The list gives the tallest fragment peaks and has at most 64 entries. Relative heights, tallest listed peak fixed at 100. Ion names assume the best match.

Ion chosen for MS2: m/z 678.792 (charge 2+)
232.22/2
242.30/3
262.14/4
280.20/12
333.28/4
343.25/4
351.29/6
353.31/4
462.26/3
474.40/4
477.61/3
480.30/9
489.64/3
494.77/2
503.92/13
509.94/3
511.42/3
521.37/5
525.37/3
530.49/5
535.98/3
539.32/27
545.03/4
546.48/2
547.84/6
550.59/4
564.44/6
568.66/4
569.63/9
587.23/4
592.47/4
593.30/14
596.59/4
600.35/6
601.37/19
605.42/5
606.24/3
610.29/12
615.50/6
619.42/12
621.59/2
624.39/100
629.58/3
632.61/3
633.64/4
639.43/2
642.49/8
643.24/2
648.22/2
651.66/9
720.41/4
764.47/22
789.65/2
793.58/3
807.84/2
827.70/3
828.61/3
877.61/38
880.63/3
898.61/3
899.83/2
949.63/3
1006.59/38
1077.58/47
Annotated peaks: [(280.20, "y2 +C(cam)T"), (351.29, "y3 +A"), (480.30, "y4 +E"), (593.30, "y5 +L"), (793.58, "y7 +SL"), (880.63, "y8 +S"), (564.44, "b5"), (651.66, "b6 +S"), (764.47, "b7 +L"), (877.61, "b8 +L"), (1006.59, "b9 +E"), (503.92, "b9 2+"), (1077.58, "b10 +A"), (539.32, "b10 2+"), (619.42, "b11 2+ +C(cam)"), (262.14, "y2-H2O"), (333.28, "y3-H2O"), (462.26, "y4-H2O"), (546.48, "b5-H2O")]
Leading candidate: KC(cam)STSSLLEAC(cam)T
ID confidence: 99%
Mods: carbamidomethylation on C2 and carbamidomethylation on C11; Elemental formula: C53H93N15O22S2; Calculated mass: 1355.6061 Da; Share of listed intensity explained: 49%; Cleavages seen: 8 of 11; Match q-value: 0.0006; Protein: Serotransferrin (TF, P02787); Residues: 683-694; Organism: Homo sapiens; Cleavage: one end was not made by the enzyme

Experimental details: The analysed material came from Homo sapiens. Sample conditions: material: cerebrospinal fluid; clinical group: pneumococcal meningitis; time: hospital admission, before antibiotics. Peptides were produced with trypsin as the protease. Spectra from LTQ Orbitrap, fragmentation method CID. Expect fragment mass errors of up to 0.5 m/z.